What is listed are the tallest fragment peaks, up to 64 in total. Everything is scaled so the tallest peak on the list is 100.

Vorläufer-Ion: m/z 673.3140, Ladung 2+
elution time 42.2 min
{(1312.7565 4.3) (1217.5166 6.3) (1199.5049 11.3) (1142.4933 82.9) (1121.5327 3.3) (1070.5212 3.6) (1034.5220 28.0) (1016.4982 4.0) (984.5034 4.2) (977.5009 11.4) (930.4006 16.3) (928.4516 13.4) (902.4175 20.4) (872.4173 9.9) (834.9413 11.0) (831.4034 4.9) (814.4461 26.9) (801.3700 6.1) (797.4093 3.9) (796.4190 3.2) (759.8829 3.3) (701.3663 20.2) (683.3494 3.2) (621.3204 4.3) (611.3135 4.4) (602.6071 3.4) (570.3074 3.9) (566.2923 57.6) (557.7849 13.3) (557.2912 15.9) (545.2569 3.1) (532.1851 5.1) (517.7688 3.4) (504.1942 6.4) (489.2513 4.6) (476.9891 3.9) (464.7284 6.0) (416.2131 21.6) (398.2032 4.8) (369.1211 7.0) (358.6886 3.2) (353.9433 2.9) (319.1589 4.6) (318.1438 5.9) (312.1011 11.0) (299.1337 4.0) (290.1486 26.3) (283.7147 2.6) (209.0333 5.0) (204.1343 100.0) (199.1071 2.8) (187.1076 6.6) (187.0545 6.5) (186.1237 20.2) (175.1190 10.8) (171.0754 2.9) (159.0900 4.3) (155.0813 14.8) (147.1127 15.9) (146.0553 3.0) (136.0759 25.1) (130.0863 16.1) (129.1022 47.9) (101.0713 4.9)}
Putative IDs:
1. C(pyrocam)APGYLREPDGK - 75%
Observed mass: 1344.613 Da
Peak annotations: 147.1127: y1, 204.1343: y2, 319.1589: y3, 416.2131: y4, 545.2569: y5, 701.3663: y6, 814.4461: y7, 977.5009: y8, 489.2513: y8^2+, 1034.5220: y9, 517.7688: y9^2+, 566.2923: y10^2+, 312.1011: b3, 369.1211: b4, 532.1851: b5, 801.3700: b7, 930.4006: b8, 1142.4933: b10, 1199.5049: b11, 129.1022: y1-18, 130.0863: y1-17, 186.1237: y2-18, 187.1076: y2-17, 398.2032: y4-18, 683.3494: y6-18, 796.4190: y7-18, 797.4093: y7-17, 1016.4982: y9-18, 557.2912: y10-18^2+, 557.7849: y10-17^2+, 187.0545: a2, 504.1942: a5, 902.4175: a8, 155.0813: int PG, 318.1438: int PGY, 136.0759: imm. Y

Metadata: The sample material stems from Homo sapiens. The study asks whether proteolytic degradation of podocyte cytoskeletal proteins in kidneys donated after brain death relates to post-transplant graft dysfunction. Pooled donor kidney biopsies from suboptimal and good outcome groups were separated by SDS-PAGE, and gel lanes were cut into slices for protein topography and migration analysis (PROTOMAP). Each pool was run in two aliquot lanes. Sample conditions: run type: fraction series; material: kidney cortex biopsy, pooled; fraction: gel slice 01. The protease here was trypsin. Instrument = Q Exactive HF.